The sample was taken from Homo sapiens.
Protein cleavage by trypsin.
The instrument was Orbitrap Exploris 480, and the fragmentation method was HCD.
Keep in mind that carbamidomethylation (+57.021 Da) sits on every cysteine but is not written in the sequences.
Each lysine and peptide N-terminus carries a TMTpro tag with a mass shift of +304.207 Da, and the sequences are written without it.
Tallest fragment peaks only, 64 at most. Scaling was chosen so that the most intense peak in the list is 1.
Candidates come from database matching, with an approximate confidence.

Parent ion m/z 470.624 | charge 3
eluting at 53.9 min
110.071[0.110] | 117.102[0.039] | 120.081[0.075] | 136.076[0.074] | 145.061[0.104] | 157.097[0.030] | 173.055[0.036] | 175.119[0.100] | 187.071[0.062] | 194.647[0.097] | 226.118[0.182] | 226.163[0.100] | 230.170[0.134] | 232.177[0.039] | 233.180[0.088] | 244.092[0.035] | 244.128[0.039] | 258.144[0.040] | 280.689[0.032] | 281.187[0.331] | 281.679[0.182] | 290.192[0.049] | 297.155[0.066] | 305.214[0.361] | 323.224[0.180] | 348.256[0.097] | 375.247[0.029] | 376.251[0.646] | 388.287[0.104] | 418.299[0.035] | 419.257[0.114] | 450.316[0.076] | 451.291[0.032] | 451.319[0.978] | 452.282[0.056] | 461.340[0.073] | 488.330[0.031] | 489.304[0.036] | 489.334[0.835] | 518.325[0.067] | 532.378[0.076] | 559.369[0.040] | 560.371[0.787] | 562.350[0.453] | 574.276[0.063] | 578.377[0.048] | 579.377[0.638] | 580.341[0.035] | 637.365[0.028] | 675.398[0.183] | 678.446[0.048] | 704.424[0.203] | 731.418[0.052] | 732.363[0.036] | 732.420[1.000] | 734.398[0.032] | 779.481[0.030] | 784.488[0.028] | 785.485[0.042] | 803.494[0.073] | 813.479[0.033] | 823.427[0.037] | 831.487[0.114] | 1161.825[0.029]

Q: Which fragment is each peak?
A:
- 732.420: b5
- 451.319: y1
- 489.334: b2
- 560.371: b3
- 376.251: b1
- 579.377: y2
- 562.350: y2-NH3
- 305.214: intact tag
- 704.424: a5
- 675.398: b4
- 281.679: y2-NH3++
- 831.487: b6
- 145.061: int(DG-CO)
- 226.163: y1++
- 348.256: a1
- 532.378: a3
- 803.494: a6
- 461.340: a2
- 187.071: int(AD)
- 290.192: y2++
- 678.446: y3
- 173.055: int(DG)
- 244.092: int(ADG)
- 813.479: b6-H2O
- 157.097: int(GV)

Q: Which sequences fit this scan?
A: ALADGVQK
Estimated probability: 0.99
Next best: nothing close

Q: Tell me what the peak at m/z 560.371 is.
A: m/z 560.371 is due to b3, that is, the first 3 residues (ALA), charge 1+.

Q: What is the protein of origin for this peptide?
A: Apolipoprotein L1 (APOL1, O14791), residues 160 to 167.